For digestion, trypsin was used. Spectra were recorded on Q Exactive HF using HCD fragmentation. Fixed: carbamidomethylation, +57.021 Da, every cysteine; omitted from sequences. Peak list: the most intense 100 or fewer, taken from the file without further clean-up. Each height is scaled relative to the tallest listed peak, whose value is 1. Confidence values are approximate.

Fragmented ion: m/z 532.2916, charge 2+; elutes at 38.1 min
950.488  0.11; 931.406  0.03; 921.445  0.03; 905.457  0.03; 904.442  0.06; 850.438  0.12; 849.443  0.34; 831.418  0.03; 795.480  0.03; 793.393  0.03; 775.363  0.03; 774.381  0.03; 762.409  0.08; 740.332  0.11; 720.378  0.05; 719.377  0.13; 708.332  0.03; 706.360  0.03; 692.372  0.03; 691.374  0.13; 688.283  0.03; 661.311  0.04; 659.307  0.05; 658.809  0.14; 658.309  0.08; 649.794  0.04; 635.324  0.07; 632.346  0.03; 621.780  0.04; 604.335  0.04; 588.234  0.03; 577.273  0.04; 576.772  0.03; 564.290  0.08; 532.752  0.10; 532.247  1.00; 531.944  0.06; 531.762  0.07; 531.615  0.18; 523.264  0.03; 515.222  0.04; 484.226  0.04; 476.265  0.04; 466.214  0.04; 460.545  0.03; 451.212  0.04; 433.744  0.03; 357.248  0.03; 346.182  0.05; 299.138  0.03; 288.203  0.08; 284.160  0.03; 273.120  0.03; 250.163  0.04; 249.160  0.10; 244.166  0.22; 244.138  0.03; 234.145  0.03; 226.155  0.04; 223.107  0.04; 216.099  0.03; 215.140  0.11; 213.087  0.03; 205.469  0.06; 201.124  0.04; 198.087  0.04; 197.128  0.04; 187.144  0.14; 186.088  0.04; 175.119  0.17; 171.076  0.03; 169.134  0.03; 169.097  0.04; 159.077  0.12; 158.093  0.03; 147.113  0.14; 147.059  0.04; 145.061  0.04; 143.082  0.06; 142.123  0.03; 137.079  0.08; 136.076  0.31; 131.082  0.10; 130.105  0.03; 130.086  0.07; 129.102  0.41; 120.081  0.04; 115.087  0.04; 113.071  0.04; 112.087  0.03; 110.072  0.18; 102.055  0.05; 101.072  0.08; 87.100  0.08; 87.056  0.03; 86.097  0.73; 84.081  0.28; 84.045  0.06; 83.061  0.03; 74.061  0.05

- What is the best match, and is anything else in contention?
  ITSASSQTLR (almost certain)

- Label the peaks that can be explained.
  74.061 T immonium, 84.045 Q-NH3 immonium, 86.097 L/I immonium, 87.100 L/I immonium iso1, 101.072 Q immonium, 112.087 R-NH3 immonium, 158.093 y1-NH3, 175.119 y1, 187.144 a2, 197.128 b2-H2O, 215.140 b2, 284.160 b3-H2O, 288.203 y2, 604.335 y5, 658.309 b7-NH3, 659.307 b7-NH3 iso1, 691.374 y6, 692.372 y6 iso1, 762.409 y7, 849.443 y8, 950.488 y9

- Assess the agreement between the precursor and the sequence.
  We calculate m/z 532.2907, so the error is +1.6 ppm.

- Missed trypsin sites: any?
  It has none.

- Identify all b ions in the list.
  b2.

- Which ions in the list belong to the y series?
  y1, y2, y5, y6, y7, y8 and y9.